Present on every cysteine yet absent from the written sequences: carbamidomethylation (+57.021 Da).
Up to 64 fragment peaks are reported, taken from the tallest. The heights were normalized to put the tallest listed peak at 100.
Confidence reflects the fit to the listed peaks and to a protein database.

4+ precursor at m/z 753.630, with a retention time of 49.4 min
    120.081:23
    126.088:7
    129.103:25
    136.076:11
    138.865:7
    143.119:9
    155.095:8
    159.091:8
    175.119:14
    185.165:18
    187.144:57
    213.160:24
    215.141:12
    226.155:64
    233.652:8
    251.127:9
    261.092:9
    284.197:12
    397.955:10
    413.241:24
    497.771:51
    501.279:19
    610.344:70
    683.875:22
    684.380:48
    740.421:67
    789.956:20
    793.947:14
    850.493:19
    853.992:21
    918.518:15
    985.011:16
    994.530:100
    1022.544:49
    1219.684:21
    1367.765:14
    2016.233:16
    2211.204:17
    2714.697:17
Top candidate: LVAEPSGSESSMEQVLFPKPGPLEPTQR as its M+1 isotope
How sure: strong
Other contenders: LVAEPSGSESSMEQ(deam)VLFPKPGPLEPTQR (very weak)
Matched intensity: 66%
Bond coverage: 12 of 27
Protein's organism: Homo sapiens
Observed mass: 3010.491 Da (M+1 peak)
Ions assigned, taking the likeliest candidate:
175.119,y1
501.279,y4
994.530,y9
497.771,y9²⁺
1219.684,y11
610.344,y11²⁺
683.875,y12²⁺
740.421,y13²⁺
789.956,y14²⁺
853.992,y15²⁺
918.518,y16²⁺
213.160,b2
284.197,b3
413.241,b4
185.165,a2
226.155,int. PK
261.092,int. ME
120.081,imm(F)
684.380,y12²⁺ 13C

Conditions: The origin of the sample is Homo sapiens. Digestion enzyme: trypsin. The spectra were recorded with HCD fragmentation.